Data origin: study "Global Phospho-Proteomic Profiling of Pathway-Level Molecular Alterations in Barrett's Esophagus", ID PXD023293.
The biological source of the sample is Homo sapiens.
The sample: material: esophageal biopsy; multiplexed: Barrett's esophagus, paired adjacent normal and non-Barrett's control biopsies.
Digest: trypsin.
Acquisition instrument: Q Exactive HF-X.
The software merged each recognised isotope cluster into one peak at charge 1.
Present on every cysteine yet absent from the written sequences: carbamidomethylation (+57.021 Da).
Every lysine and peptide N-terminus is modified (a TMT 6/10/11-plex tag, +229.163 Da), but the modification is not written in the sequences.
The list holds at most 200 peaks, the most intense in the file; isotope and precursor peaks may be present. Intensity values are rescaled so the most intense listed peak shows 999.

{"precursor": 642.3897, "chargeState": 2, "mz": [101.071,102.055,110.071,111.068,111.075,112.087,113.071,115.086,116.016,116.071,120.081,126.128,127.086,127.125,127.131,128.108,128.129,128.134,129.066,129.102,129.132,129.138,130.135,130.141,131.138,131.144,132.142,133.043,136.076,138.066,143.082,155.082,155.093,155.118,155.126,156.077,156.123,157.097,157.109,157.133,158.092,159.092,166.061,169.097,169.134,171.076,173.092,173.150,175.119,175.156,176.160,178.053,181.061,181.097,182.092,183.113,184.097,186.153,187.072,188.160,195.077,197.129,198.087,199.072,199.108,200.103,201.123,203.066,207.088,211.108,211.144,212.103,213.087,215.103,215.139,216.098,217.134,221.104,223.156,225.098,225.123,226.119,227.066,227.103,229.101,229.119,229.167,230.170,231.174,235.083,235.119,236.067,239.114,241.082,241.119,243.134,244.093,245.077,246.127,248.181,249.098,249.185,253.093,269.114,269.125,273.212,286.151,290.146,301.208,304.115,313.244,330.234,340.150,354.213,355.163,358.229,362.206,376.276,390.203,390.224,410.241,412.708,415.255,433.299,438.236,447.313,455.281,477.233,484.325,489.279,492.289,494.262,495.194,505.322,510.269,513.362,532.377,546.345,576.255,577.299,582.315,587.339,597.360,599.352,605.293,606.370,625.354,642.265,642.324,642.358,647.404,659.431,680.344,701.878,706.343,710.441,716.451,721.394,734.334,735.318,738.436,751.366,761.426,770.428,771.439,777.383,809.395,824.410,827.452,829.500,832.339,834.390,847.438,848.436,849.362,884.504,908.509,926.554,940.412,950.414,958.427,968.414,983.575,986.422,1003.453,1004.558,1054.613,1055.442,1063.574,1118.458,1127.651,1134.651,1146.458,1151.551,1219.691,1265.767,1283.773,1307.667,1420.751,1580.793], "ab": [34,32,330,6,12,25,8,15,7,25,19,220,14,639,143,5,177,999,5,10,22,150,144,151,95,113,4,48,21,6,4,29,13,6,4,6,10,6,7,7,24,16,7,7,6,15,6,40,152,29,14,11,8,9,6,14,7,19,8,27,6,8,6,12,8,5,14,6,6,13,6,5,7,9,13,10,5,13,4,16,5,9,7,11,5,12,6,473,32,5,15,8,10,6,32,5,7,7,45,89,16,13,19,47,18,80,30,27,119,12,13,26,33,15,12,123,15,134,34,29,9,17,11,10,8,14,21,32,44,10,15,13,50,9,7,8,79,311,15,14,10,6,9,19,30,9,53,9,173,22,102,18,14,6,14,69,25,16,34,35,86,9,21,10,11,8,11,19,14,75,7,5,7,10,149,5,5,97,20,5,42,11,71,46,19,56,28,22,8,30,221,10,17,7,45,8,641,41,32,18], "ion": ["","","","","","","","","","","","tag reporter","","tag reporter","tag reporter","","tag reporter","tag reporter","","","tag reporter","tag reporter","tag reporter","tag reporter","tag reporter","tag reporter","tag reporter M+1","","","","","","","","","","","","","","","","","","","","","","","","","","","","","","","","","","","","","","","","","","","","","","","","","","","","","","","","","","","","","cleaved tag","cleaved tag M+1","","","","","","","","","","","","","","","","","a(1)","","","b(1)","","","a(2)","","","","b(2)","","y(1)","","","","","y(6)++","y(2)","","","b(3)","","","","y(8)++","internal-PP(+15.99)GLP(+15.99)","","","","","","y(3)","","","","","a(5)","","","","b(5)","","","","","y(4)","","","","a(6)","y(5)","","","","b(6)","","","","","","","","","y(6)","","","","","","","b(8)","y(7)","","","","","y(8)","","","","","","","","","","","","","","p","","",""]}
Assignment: AGPP(+15.99)GLP(+15.99)GK [0.75]; alternatively anything else [0.25]